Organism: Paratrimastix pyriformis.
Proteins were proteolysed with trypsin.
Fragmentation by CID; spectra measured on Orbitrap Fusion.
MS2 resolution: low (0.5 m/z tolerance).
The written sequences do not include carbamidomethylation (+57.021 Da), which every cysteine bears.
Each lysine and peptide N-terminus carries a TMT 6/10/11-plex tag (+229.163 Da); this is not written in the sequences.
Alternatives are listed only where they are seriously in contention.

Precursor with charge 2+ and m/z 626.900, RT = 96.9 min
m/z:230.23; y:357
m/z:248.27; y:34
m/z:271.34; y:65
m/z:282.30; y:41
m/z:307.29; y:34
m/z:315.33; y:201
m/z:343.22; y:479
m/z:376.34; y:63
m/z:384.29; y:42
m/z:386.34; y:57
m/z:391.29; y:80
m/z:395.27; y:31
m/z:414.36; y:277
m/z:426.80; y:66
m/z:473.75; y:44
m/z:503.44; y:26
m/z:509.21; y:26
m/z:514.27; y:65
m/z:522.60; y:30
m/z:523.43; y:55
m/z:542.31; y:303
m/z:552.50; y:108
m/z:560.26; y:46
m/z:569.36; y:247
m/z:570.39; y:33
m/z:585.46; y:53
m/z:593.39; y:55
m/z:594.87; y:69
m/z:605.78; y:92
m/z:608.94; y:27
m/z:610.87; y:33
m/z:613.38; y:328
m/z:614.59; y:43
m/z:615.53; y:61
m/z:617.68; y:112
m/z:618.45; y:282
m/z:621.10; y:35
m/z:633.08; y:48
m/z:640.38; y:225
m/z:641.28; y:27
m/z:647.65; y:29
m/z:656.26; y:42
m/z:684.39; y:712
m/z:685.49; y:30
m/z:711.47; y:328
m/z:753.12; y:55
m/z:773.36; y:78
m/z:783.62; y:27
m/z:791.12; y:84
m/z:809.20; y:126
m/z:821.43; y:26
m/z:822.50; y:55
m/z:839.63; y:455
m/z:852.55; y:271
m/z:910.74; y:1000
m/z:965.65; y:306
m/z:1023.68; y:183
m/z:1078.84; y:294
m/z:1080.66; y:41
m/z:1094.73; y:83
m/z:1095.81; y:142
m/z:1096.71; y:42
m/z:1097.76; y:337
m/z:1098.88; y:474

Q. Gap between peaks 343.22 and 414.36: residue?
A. Spacing 71.14 -> alanine (A), residue mass 71.04.

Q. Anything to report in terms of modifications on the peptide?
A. No, there is none to report.

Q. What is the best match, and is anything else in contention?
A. LAQAAPALLR
Confidence in the match: 99%
Alternative assignments: nothing close

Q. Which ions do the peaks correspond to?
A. 315.33 -> a1; 343.22 -> b1; 384.29 -> y3-NH3; 386.34 -> a2; 414.36 -> b2; 514.27 -> a3; 542.31 -> b3; 569.36 -> y5; 570.39 -> y5 isotope; 585.46 -> a4; 613.38 -> b4; 617.68 -> parent-H2O++; 640.38 -> y6; 641.28 -> y6 isotope; 684.39 -> b5; 685.49 -> b5 isotope; 711.47 -> y7; 822.50 -> y8-NH3; 839.63 -> y8; 852.55 -> b7; 910.74 -> y9; 965.65 -> b8; 1078.84 -> b9

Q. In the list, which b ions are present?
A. b1, b2, b3, b4, b5, b7, b8 and b9.

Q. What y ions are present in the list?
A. y5, y6, y7, y8 and y9.

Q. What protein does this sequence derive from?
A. U3 small nucleolar RNA-associated protein 12 (PAPYR_6107, A0ABQ8UIC0), residues 1175 to 1184.

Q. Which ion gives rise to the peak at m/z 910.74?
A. m/z 910.74 is y9: the last 9 residues (AQAAPALLR), charge 1+.